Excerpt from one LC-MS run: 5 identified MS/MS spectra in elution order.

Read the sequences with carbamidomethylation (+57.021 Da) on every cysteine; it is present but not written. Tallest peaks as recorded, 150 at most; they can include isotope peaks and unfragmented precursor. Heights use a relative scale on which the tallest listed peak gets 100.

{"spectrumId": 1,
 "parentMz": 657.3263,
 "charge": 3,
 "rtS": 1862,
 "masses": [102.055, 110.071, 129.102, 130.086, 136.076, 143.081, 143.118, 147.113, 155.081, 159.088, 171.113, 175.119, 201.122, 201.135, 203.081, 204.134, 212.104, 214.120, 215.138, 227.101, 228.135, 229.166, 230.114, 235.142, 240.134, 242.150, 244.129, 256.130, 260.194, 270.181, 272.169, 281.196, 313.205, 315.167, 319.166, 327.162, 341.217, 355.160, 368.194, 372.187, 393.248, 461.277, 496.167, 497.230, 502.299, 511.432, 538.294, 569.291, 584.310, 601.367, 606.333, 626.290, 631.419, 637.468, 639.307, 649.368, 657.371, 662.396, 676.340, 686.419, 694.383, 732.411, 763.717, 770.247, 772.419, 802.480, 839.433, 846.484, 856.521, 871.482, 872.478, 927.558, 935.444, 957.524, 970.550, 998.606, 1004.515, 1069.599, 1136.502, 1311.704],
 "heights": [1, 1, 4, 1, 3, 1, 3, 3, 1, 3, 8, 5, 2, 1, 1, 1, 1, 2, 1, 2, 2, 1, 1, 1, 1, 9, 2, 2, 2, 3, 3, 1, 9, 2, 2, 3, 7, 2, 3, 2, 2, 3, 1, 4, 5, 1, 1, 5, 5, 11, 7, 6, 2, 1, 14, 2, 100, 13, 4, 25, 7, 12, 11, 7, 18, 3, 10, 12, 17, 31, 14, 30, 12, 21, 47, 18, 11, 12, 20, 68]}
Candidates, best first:
1) APAADAAAATSDPQMVEVVR - fairly high
Formula: C82H136N24O30S; Precursor mass error: -0.2 ppm; Matched intensity: 11%; Backbone bonds with an ion: 8 of 19; Observed mass: 1968.957 Da; Stretches of unproven order: A1-A3, A4-A6, A9-D12, P13-Q14, E17-V19
Peak labels: [(957.52, "y8"), (639.31, "b8"), (732.41, "y6"), (601.37, "y5"), (502.30, "y4"), (175.12, "y1"), (497.23, "b6"), (240.13, "b3"), (102.06, "imm. E")]
Likely also present: AVAVVVDPVQSVK (2+, m/z 655.89): y1 147.11, b2 171.11, b3 242.15, b4 341.22, y7 772.42, y9 970.55

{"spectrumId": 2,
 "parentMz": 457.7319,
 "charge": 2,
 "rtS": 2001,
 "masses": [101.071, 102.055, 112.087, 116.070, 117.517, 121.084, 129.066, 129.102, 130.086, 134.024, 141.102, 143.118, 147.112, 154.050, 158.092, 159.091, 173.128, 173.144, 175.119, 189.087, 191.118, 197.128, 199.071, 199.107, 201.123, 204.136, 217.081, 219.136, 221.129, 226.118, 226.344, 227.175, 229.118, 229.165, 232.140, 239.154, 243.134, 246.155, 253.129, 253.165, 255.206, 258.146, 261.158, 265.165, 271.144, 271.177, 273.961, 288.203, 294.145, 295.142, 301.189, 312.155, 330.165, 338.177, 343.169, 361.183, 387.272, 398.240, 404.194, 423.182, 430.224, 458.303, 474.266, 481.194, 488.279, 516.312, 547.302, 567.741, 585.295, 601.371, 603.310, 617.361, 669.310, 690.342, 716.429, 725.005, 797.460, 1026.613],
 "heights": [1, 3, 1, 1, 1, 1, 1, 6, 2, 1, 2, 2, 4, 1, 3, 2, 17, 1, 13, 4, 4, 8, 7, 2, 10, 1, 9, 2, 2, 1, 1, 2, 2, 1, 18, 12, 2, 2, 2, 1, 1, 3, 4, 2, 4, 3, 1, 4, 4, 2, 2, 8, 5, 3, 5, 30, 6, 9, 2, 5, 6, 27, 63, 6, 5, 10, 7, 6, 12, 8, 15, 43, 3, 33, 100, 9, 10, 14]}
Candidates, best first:
1) (pyro)-QLSELEGR - high
Formula: C38H63N11O15; Precursor mass error: -1.4 ppm; Matched intensity: 35%; Backbone bonds with an ion: 6 of 7; Observed mass: 913.449 Da; Stretches of unproven order: Q1-L2
Peak labels: [(474.27, "y4"), (690.34, "y6"), (361.18, "y3"), (232.14, "y2"), (603.31, "y5"), (175.12, "y1"), (585.30, "y5-18"), (197.13, "a2"), (312.16, "b3"), (330.17, "int(LSE)"), (343.17, "y3-18"), (294.15, "b3-18"), (158.09, "y1-17"), (102.06, "imm. E"), (101.07, "imm. Q"), (112.09, "imm. R-17")]

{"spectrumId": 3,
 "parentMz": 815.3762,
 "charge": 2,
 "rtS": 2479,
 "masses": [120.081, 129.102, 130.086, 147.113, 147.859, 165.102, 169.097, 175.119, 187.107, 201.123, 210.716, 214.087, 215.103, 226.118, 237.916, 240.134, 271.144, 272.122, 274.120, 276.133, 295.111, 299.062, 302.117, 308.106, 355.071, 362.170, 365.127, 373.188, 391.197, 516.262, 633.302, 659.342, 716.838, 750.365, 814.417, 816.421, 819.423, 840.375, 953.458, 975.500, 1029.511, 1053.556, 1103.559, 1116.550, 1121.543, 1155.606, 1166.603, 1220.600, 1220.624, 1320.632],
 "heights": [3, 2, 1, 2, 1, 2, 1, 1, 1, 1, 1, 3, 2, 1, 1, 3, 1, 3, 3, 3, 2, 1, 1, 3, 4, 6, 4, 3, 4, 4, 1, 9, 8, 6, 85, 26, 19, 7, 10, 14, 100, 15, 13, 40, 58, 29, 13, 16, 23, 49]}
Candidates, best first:
1) DVFM(ox)PALSSTMTEGK - fairly high
Formula: C69H112N16O25S2; Precursor mass error: -2.9 ppm; Matched intensity: 15%; Backbone bonds with an ion: 6 of 14; Observed mass: 1628.738 Da; Stretches of unproven order: D1-V2, P5-A6, S8-G14
Peak labels: [(1121.54, "y11"), (953.46, "y9"), (840.38, "y8"), (362.17, "b3"), (120.08, "imm. F"), (129.10, "y1-18"), (215.10, "b2"), (147.11, "y1"), (130.09, "y1-17"), (187.11, "a2")]

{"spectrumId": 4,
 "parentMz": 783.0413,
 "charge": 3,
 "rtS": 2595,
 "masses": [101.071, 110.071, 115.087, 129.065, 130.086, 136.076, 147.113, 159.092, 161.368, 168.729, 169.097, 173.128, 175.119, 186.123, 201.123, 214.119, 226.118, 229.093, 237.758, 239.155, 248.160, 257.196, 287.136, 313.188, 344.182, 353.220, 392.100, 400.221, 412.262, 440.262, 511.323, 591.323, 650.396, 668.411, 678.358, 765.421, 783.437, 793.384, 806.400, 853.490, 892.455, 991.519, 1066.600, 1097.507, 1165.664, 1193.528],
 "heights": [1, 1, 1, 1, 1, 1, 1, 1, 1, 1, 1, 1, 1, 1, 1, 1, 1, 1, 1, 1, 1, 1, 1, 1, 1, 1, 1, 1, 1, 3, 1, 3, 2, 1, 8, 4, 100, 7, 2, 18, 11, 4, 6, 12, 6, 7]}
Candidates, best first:
1) (pyro)-QQWDKPQAGGNYVVDSPGVYR - fairly high
Formula: C105H151N29O33; Precursor mass error: -0.4 ppm; Matched intensity: 20%; Backbone bonds with an ion: 7 of 20; Observed mass: 2346.102 Da; Stretches of unproven order: Q1-N11, P17-Y20
Peak labels: [(892.46, "y8"), (678.36, "y6"), (1193.53, "b11"), (793.38, "y7"), (991.52, "y9"), (591.32, "y5"), (136.08, "imm. Y"), (175.12, "y1"), (159.09, "imm. W"), (226.12, "int(PQ)"), (229.09, "int(GGN)"), (101.07, "imm. Q"), (129.07, "int(AG)")]
Likely also present: TGQIVNVPVGPGTLGR (2+, m/z 782.94): b3 287.14, b4 400.22, y9 853.49, y11 1066.60, y12 1165.66

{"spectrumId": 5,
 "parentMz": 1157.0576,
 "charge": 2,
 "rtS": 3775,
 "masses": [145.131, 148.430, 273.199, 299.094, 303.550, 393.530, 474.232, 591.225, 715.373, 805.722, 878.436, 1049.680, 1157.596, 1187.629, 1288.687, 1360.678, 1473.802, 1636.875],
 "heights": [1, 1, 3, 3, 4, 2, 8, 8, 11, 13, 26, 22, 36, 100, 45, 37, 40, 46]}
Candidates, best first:
1) EVTM(ox)AEYNATPLVYLQSPDR - fairly high
Formula: C101H157N25O35S; Precursor mass error: +0.5 ppm; Matched intensity: 22%; Backbone bonds with an ion: 4 of 19; Observed mass: 2312.101 Da; Stretches of unproven order: E1-A9, T10-V13, L15-Q16, S17-R20
Peak labels: [(1288.69, "y11"), (878.44, "y7"), (715.37, "y6"), (474.23, "y4")]

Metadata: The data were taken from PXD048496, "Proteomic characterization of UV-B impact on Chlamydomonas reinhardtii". The biological material was derived from Chlamydomonas reinhardtii. The study examines how UV-B exposure changes the proteome of the green alga Chlamydomonas reinhardtii, with attention to photoprotection and light-harvesting complex proteins. Cells were exposed to UV-B or kept under a UV-B-blocking filter, both under dim white light, for 16 h, in three biological replicates each. Conditions of this sample: material: cells, membrane-enriched pellet; treatment: control (UV-B blocked); time: 16 h; medium: High Salt Medium. Digestion: trypsin. Acquired on Q Exactive HF.